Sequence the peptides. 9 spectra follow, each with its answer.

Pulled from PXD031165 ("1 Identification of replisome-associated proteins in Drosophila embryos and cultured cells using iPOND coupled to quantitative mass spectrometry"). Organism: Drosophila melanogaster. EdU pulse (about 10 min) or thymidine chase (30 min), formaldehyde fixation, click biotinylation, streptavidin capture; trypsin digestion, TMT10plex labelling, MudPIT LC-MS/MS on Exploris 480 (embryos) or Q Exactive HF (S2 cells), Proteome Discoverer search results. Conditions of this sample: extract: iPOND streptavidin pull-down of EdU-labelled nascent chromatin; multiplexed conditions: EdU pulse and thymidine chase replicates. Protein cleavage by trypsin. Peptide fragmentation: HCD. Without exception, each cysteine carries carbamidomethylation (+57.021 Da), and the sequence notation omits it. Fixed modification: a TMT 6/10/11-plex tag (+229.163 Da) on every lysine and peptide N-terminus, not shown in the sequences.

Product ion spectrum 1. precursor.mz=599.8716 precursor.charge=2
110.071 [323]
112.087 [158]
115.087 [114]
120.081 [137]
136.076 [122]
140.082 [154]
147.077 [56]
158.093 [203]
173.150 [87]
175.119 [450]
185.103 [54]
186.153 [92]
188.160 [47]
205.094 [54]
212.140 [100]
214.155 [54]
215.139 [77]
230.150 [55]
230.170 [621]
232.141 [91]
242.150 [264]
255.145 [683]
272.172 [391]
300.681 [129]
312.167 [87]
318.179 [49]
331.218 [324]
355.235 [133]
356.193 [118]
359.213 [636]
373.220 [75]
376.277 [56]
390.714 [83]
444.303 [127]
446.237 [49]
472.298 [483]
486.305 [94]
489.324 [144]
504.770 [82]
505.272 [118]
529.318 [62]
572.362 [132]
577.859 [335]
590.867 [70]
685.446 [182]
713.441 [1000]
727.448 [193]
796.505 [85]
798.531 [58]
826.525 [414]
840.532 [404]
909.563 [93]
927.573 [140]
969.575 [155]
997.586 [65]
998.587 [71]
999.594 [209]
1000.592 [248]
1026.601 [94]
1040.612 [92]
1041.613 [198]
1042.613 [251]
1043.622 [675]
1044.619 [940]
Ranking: {"EIQILTPR": 0.99}
Mass error: +0.2 ppm | Matched intensity: 57% | Bond coverage: 6 of 7
Fragment ions: 112.09 = R-NH3 immonium | 158.09 = y1-NH3 | 175.12 = y1 | 214.16 = int(IQ-CO) | 215.14 = int(LT) | 230.17 = tag ion | 242.15 = int(IQ) | 255.15 = y2-NH3 | 272.17 = y2 | 331.22 = a1 | 355.24 = int(IQI) | 356.19 = y3-NH3 | 359.21 = b1 | 373.22 = y3 | 444.30 = a2 | 472.30 = b2 | 486.31 = y4 | 572.36 = a3 | 590.87 = parent-H2O++ | 685.45 = a4 | 713.44 = b4 | 727.45 = y6 | 798.53 = a5 | 826.53 = b5 | 840.53 = y7 | 909.56 = b6-H2O | 927.57 = b6

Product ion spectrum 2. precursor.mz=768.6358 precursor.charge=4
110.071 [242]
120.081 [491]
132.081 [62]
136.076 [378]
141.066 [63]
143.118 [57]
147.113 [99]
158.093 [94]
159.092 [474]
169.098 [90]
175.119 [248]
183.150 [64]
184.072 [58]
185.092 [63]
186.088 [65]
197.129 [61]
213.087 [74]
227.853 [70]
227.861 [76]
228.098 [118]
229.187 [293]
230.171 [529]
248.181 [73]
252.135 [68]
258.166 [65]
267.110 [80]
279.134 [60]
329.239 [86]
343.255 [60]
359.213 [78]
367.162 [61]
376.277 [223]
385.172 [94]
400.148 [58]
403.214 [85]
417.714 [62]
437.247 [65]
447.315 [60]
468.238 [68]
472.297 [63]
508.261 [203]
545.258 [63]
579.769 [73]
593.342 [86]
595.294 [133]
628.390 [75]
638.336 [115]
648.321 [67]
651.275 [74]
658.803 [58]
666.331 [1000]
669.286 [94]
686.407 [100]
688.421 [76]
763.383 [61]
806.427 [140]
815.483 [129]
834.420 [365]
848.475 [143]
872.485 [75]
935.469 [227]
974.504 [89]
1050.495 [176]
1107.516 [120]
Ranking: {"EIVGYGWNGTACYADRVDYPLPAVR": 0.90}
Mass error: -1.1 ppm | Matched intensity: 26% | Bond coverage: 7 of 24
Fragment ions: 136.08 = Y immonium | 158.09 = y1-NH3 | 159.09 = W immonium | 175.12 = y1 | 230.17 = tag ion | 359.21 = b1 | 472.30 = b2 | 593.34 = y10++ | 628.39 = b4 | 815.48 = y7 | 848.48 = b6

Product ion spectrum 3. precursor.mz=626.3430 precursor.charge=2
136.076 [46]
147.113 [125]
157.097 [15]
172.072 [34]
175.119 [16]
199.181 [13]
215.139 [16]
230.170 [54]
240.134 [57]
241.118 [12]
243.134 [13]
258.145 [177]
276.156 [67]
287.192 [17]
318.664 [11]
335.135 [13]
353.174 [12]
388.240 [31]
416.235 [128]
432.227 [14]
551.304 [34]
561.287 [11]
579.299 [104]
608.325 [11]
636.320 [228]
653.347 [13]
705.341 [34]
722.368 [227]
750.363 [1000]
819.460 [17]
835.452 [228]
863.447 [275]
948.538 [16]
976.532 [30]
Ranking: {"YAEELIER": 0.95}
Mass error: +0.4 ppm | Matched intensity: 19% | Bond coverage: 4 of 7
Fragment ions: 136.08 = Y immonium | 175.12 = y1 | 230.17 = tag ion | 722.37 = b4 | 835.45 = b5 | 948.54 = b6

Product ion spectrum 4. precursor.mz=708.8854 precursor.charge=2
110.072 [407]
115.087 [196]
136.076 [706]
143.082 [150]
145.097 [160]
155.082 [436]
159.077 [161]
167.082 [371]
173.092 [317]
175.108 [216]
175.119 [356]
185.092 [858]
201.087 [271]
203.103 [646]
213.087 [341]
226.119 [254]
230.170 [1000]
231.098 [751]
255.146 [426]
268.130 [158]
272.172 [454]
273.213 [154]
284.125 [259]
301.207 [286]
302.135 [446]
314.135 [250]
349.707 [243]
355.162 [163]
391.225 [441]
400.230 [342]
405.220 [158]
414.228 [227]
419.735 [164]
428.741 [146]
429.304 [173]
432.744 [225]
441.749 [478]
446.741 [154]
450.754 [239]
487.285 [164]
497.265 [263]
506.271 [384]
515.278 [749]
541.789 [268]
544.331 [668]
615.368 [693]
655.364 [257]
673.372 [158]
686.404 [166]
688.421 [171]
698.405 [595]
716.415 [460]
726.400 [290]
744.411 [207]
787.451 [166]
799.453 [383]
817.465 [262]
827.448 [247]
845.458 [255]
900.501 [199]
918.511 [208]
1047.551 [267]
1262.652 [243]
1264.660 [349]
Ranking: {"SSAPTASSAGVPR": 0.90}
Mass error: -0.6 ppm | Matched intensity: 18% | Bond coverage: 4 of 12
Fragment ions: 175.12 = y1 | 230.17 = tag ion | 255.15 = y2-NH3 | 272.17 = y2 | 541.79 = y12-H2O++ | 655.36 = b5-H2O | 673.37 = b5 | 716.42 = a6 | 726.40 = b6-H2O | 744.41 = b6

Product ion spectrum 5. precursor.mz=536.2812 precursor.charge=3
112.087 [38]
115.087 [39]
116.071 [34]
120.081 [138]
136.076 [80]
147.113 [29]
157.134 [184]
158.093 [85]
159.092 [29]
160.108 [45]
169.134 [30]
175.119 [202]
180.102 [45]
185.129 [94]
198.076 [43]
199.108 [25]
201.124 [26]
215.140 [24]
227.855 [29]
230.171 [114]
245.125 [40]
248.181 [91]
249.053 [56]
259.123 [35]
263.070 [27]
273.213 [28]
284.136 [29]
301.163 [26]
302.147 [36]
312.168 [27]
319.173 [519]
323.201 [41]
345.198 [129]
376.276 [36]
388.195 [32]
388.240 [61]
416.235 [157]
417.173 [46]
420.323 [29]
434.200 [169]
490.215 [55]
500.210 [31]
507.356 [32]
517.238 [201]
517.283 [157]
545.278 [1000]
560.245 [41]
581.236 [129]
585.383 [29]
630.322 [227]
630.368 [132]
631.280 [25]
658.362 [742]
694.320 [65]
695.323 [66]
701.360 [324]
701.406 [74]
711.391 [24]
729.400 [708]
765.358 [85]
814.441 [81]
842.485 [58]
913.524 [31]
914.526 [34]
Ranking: {"DAELAIALM(ox)DGSR": 0.99}
Mass error: -1.1 ppm | Matched intensity: 82% | Bond coverage: 11 of 12
Fragment ions: 112.09 = R-NH3 immonium | 157.13 = int(LA-CO) | 158.09 = y1-NH3 | 175.12 = y1 | 185.13 = int(LA) | 230.17 = tag ion | 245.13 = y2-NH3 | 263.07 = int(M(ox)D) | 301.16 = y3-H2O | 302.15 = y3-NH3 | 319.17 = y3 | 345.20 = b1 | 388.24 = a2 | 416.24 = b2 | 417.17 = y4-NH3 | 434.20 = y4 | 517.24 = y5-CH4SO | 517.28 = a3 | 545.28 = b3 | 581.24 = y5 | 630.32 = y6-CH4SO | 630.37 = a4 | 658.36 = b4 | 694.32 = y6 | 701.36 = y7-CH4SO | 701.41 = a5 | 711.39 = b5-H2O | 729.40 = b5 | 765.36 = y7 | 814.44 = y8-CH4SO | 842.49 = b6 | 913.52 = b7 | 914.53 = b7 isotope

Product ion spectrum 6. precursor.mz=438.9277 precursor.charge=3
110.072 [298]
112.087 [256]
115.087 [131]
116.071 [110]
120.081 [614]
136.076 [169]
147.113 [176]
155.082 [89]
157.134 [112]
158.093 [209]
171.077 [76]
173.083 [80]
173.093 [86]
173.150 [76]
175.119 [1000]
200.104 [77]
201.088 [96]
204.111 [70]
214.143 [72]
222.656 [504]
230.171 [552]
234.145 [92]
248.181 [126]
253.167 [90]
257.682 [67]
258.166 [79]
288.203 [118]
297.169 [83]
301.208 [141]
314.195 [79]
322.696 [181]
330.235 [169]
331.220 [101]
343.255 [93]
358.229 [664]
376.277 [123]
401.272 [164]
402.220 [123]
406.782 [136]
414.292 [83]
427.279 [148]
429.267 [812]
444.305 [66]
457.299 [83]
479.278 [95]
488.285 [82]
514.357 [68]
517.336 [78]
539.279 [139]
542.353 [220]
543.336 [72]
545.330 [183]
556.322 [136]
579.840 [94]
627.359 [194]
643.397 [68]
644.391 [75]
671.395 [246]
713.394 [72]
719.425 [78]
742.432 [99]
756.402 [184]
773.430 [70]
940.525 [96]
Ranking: {"QAIEAEIRR": 0.99}
Mass error: -0.4 ppm | Matched intensity: 61% | Bond coverage: 8 of 8
Fragment ions: 112.09 = R-NH3 immonium | 158.09 = y1-NH3 | 173.09 = int(EA-CO) | 175.12 = y1 | 201.09 = int(EA) | 214.14 = y3-NH3++ | 222.66 = y3++ | 230.17 = tag ion | 314.20 = y2-NH3 | 322.70 = y5++ | 330.24 = a1 | 331.22 = y2 | 358.23 = b1 | 401.27 = a2 | 427.28 = y3-NH3 | 429.27 = b2 | 444.31 = y3 | 479.28 = y8++ | 514.36 = a3 | 542.35 = b3 | 556.32 = y4-NH3 | 627.36 = y5-NH3 | 643.40 = a4 | 644.39 = y5 | 671.40 = b4 | 742.43 = b5 | 756.40 = y6-NH3 | 773.43 = y6 | 940.53 = y8-NH3

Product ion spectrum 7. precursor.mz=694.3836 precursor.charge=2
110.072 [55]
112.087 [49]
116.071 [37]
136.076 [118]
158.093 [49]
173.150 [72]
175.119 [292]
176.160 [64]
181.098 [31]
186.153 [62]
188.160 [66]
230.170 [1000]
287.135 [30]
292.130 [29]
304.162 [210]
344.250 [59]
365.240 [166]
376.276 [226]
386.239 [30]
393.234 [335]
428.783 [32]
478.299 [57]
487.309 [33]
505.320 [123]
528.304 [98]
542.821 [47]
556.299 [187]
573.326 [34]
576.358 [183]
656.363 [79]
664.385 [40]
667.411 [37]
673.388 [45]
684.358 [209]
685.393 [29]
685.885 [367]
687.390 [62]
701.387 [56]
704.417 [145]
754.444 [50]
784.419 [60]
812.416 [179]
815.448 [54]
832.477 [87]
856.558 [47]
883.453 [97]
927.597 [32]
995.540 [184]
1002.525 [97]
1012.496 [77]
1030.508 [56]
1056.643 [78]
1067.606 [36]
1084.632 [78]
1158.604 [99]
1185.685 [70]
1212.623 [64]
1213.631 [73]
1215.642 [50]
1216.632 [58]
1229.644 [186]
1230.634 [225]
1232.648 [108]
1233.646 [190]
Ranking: {"YYQQAEK": 0.99}
Mass error: -1.6 ppm | Matched intensity: 52% | Bond coverage: 6 of 6
Fragment ions: 136.08 = Y immonium | 230.17 = tag ion | 292.13 = int(YQ) | 365.24 = a1 | 376.28 = y1 | 393.23 = b1 | 487.31 = y2-H2O | 505.32 = y2 | 528.30 = a2 | 556.30 = b2 | 576.36 = y3 | 656.36 = a3 | 684.36 = b3 | 687.39 = y4-NH3 | 704.42 = y4 | 784.42 = a4 | 812.42 = b4 | 815.45 = y5-NH3 | 832.48 = y5 | 883.45 = b5 | 995.54 = y6 | 1012.50 = b6

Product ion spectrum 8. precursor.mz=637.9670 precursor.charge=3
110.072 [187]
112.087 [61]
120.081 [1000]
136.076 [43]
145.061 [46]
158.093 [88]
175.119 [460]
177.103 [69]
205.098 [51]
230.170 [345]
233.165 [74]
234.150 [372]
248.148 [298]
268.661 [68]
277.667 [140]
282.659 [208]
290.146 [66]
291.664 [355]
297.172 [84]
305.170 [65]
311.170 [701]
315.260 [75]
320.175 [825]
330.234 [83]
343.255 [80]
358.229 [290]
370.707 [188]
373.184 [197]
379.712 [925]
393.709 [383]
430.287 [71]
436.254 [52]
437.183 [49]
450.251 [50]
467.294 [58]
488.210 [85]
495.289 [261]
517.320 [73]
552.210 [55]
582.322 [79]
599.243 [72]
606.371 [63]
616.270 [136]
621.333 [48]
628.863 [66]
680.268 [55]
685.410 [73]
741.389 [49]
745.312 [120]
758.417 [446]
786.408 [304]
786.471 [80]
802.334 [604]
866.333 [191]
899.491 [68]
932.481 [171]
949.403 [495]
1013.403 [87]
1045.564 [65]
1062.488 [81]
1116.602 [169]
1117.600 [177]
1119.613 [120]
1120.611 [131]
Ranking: {"QHSGFLFGEQDM(ox)DR": 0.99}
Mass error: +0.4 ppm | Matched intensity: 72% | Bond coverage: 12 of 13
Fragment ions: 110.07 = H immonium | 112.09 = R-NH3 immonium | 120.08 = F immonium | 145.06 = int(SG) | 158.09 = y1-NH3 | 175.12 = y1 | 177.10 = int(GF-CO) | 205.10 = int(GF) | 230.17 = tag ion | 248.15 = b2++ | 282.66 = b3-H2O++ | 290.15 = y2 | 291.66 = b3++ | 311.17 = b4-H2O++ | 320.18 = b4++ | 330.23 = a1 | 358.23 = b1 | 373.18 = y3-CH4SO | 393.71 = b5++ | 437.18 = y3 | 450.25 = b6++ | 467.29 = a2 | 488.21 = y4-CH4SO | 495.29 = b2 | 552.21 = y4 | 582.32 = b3 | 616.27 = y5-CH4SO | 621.33 = b4-H2O | 680.27 = y5 | 745.31 = y6-CH4SO | 758.42 = a5 | 786.41 = b5 | 802.33 = y7-CH4SO | 866.33 = y7 | 899.49 = b6 | 949.40 = y8-CH4SO | 1013.40 = y8 | 1062.49 = y9-CH4SO

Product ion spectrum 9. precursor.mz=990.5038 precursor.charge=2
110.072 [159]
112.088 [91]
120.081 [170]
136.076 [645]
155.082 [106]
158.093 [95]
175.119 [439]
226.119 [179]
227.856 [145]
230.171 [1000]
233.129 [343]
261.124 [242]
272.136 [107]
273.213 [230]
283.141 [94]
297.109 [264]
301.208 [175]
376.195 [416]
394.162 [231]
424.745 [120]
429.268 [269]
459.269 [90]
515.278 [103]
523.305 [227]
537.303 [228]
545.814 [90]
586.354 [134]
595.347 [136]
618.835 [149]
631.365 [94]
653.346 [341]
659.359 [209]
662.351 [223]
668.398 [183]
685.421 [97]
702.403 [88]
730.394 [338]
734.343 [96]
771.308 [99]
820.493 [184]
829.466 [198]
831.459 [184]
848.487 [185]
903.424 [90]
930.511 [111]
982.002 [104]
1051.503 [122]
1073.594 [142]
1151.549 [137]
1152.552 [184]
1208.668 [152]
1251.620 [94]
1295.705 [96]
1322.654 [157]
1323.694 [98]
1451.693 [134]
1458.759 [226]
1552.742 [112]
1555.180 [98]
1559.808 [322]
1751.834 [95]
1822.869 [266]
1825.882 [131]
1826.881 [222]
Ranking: {"AQTEAVTFLGNQDSNR": 0.99}
Mass error: +1.0 ppm | Matched intensity: 36% | Bond coverage: 9 of 15
Fragment ions: 112.09 = R-NH3 immonium | 120.08 = F immonium | 158.09 = y1-NH3 | 175.12 = y1 | 230.17 = tag ion | 272.14 = y2-NH3 | 273.21 = a1 | 301.21 = b1 | 376.20 = y3 | 429.27 = b2 | 631.37 = a4 | 659.36 = b4 | 702.40 = a5 | 730.39 = b5 | 829.47 = b6 | 903.42 = y8 | 930.51 = b7 | 1151.55 = y10 | 1152.55 = y10 isotope